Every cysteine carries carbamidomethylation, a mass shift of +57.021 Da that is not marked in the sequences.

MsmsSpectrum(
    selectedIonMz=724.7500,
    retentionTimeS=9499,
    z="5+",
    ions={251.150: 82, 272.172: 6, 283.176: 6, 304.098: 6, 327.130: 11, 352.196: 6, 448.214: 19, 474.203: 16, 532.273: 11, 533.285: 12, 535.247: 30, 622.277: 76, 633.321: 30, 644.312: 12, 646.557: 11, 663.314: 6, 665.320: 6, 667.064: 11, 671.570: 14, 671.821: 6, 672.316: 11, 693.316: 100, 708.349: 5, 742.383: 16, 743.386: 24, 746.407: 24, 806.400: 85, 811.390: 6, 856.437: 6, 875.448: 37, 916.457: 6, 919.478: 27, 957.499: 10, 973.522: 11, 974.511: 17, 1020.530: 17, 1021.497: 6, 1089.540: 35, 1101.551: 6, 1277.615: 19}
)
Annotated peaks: 448.21 -> y_4, 535.25 -> y_5, 622.28 -> y_6, 693.32 -> y_7, 806.40 -> y_8, 919.48 -> y_9, 1020.53 -> y_10, 251.15 -> b_2, 352.20 -> b_3
Likeliest peptide: LHTFESHKDEIFQVHWSPHN[Deamidated]ETILASSGTDR
Confidence in the match: very weak
Lower-ranked matches: LHTFESHKDEIFQVHWSPHNETILASSGTDR isolated at M+1 (very weak); LHTFESHKDEIFQ[Deamidated]VHWSPHNETILASSGTDR (very weak)
Source protein: Histone-binding protein RBBP7 (RBBP7, Q16576)
Species: Homo sapiens
Observed mass: 3618.714 Da

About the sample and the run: The sample derives from Homo sapiens. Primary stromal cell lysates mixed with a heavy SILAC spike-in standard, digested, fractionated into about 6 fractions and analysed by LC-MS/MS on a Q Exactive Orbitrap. Conditions of this sample: material: eutopic endometrial stromal cells; method: SILAC spike-in standard, Q Exactive LC-MS/MS. Digestion enzyme: trypsin. Acquired with HCD fragmentation.